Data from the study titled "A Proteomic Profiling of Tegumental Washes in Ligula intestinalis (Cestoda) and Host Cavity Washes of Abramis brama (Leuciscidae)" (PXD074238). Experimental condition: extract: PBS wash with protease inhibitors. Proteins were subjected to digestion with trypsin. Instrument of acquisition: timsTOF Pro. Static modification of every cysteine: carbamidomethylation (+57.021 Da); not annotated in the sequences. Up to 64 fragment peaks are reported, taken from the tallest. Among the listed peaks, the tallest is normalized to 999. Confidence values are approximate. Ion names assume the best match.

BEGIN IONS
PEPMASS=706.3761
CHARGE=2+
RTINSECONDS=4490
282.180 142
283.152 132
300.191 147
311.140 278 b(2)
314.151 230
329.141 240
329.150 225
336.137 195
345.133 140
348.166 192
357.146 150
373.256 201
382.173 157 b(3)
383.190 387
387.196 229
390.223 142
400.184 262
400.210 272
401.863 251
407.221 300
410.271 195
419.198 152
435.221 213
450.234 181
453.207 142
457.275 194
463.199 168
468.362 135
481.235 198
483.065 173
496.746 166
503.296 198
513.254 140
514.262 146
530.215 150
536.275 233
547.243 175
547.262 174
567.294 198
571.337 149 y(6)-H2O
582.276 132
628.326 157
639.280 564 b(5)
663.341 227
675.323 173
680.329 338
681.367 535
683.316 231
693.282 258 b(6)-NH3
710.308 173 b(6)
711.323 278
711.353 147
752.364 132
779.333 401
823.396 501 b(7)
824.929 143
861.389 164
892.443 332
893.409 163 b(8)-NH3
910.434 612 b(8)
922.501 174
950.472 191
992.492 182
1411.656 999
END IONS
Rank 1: YFAQEAISVLSLA
Confidence in the match: confident, 99%
Modified residues: none; Molecular formula: C66H102N14O20; Calculated mass: 1410.7395 Da; Precursor error: -1.3 ppm; Explained intensity: 19%; Bond coverage: 6 of 12; Measured neutral mass: 1410.738 Da